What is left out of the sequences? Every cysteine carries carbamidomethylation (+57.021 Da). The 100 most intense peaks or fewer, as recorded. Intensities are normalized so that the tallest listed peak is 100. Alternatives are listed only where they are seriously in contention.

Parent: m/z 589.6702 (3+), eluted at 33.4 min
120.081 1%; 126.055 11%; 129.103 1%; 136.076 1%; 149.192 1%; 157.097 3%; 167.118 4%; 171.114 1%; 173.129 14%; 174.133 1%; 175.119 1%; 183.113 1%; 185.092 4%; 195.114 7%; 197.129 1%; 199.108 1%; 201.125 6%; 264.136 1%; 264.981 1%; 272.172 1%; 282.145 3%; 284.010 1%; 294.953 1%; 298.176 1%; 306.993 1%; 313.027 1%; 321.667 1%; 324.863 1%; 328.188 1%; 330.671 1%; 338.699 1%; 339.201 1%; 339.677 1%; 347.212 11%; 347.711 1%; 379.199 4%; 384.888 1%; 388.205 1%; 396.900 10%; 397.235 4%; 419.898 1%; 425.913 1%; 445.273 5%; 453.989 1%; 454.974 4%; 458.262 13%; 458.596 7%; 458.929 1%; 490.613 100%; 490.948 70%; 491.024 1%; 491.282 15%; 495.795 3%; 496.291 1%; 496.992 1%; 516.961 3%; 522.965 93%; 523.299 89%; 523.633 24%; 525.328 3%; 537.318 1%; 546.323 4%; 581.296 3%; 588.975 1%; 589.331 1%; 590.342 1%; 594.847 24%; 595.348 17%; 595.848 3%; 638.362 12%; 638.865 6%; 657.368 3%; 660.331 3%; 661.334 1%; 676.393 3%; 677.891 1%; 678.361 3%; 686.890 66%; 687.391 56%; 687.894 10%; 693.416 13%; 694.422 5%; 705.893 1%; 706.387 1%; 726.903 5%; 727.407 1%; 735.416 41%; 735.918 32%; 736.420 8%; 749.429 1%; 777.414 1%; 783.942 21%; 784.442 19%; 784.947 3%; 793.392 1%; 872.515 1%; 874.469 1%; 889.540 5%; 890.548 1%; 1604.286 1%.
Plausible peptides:
1) SLPPPSPTTPVPAPRPR	very strong
Elemental formula: C80H131N23O22
Precursor error: +2.8 ppm
Intensity explained: 90%
Backbone bonds with an ion: 12 of 16
From protein: Docking protein 2 (DOK2, O60496)
Position in protein: 277-293
Species: Homo sapiens
Precursor neutral mass: 1765.989 Da
Identified fragments: 157.097 = int. PS-CO, 167.118 = int. PP-CO, 171.114 = int. PT-CO, 173.129 = a2, 174.133 = a2 13C, 175.119 = y1, 183.113 = b2-H2O, 185.092 = int. PS, 195.114 = int. PP, 197.129 = int. PV, 199.108 = int. PT, 201.125 = b2, 264.136 = int. PPS-H2O, 272.172 = y2, 282.145 = int. PPS, 298.176 = b3, 338.699 = y6-NH3 2+, 347.212 = y6 2+, 347.711 = y6 2+ 13C, 379.199 = int. PPPS, 445.273 = y8 2+, 490.613 = y14 3+, 490.948 = y14 3+ 13C, 491.282 = y14 3+ 13C2, 495.795 = y9 2+, 522.965 = y15 3+, 523.299 = y15 3+ 13C, 523.633 = y15 3+ 13C2, 525.328 = y4, 537.318 = y10-H2O 2+, 546.323 = y10 2+, 581.296 = int. PPSPTT, 594.847 = y11 2+, 595.348 = y11 2+ 13C, 595.848 = y11 2+ 13C2, 638.362 = y12 2+, 638.865 = y12 2+ 13C, 676.393 = y6-NH3, 677.891 = y13-H2O 2+, 686.890 = y13 2+, 687.391 = y13 2+ 13C, 687.894 = y13 2+ 13C2, 693.416 = y6, 694.422 = y6 13C, 726.903 = y14-NH3 2+, 727.407 = y14-NH3 2+ 13C, 735.416 = y14 2+, 735.918 = y14 2+ 13C, 736.420 = y14 2+ 13C2, 777.414 = b8, 783.942 = y15 2+, 784.442 = y15 2+ 13C, 784.947 = y15 2+ 13C2, 872.515 = y8-NH3, 889.540 = y8, 890.548 = y8 13C

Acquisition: Taxon: Homo sapiens. Fragmentation used: HCD.